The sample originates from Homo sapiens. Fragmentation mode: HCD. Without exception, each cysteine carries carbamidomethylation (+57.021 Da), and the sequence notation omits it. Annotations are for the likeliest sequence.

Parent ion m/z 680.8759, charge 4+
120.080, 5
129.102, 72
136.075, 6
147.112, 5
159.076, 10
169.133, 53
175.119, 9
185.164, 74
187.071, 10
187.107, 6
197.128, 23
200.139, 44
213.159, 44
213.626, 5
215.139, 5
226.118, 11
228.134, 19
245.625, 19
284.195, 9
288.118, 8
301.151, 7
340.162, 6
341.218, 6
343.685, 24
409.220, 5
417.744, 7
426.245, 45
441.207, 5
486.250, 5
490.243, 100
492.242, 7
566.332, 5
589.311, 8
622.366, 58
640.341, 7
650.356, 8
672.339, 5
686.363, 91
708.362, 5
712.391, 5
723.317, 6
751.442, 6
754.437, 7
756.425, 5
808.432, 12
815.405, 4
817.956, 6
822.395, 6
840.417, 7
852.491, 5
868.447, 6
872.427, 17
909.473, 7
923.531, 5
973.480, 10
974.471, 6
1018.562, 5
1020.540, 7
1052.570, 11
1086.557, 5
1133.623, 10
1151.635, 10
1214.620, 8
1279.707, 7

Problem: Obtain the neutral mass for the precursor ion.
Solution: Multiplying (m/z − 1.00728) by 4 gives a neutral mass of 2719.474 Da.

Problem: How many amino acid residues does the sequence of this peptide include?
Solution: Length: 25 residues.

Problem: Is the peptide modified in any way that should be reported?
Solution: Yes, as follows: oxidation on M23.

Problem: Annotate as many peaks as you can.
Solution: {"y1": 175.119, "y4": 490.243, "y4^2+": 245.625, "y5": 589.311, "y6": 686.363, "y6^2+": 343.685, "y7": 815.405, "y8": 872.427, "y9": 973.480, "y10": 1086.557, "y11": 1214.620, "b2": 213.159, "b3": 284.195, "b7": 751.442, "b8": 852.491, "b9": 923.531, "b10": 1052.570, "b11": 1151.635, "b12": 1279.707, "b15^2+": 817.956, "y4-64": 426.245, "y4-64^2+": 213.626, "y6-64": 622.366, "y8-64": 808.432, "y9-64": 909.473, "y13-18^2+": 712.391, "b8-18^2+": 417.744, "b11-18": 1133.623, "a2": 185.164, "int TG": 159.076, "int PV-28": 169.133, "int GE": 187.071, "int PV": 197.128, "int AK": 200.139, "int LT": 215.139, "int PQ": 226.118, "int VQ": 228.134, "int TGE": 288.118, "int PQN": 340.162, "int VQL": 341.218, "int PQNT": 441.207}

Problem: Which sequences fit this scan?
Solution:
1. VLAKPQNTAEVQKVQLTGEPVPM(ox)AR, 99%

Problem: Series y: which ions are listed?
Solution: y1, y4, y5, y6, y7, y8, y9, y10 and y11.

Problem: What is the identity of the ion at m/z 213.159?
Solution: You are looking at b2 at m/z 213.159, which corresponds to the first 2 residues (VL), charge 1+.